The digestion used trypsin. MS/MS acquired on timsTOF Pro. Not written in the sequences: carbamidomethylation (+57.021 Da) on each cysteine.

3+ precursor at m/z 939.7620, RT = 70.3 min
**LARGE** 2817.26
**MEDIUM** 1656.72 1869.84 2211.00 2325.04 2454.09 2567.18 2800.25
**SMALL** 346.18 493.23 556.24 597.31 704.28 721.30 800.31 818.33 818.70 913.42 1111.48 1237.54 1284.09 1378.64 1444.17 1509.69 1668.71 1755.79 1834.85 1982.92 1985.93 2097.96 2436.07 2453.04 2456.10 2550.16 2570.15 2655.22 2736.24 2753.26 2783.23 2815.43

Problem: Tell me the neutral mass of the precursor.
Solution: First m/z − 1.00728, then × 3: 2816.264 Da.

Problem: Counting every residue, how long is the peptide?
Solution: Number of residues: 24.

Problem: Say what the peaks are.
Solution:
597.31 → y5
1111.48 → y9
1378.64 → y12 +GPI
1509.69 → y13 +M
1656.72 → y14 +M[Oxidation]
1755.79 → y15 +V
1869.84 → y16 +N
1982.92 → y17 +I
2211.00 → y19 +NN
2325.04 → y20 +N
2454.09 → y21 +E
818.70 → y21+++
2567.18 → y22 +L
1284.09 → y22++
493.23 → b4
2436.07 → y21-H2O
2550.16 → y22-NH3
346.18 → b3-H2O
704.28 → b6-NH3
818.33 → b7-NH3
2817.26 → parent

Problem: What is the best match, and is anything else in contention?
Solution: YSLENNNINVM[Oxidation]MGPIFDHDHDGLR (prob. 90%); else YSLENNNINVMM[Oxidation]GPIFDHDHDGLR (prob. 10%)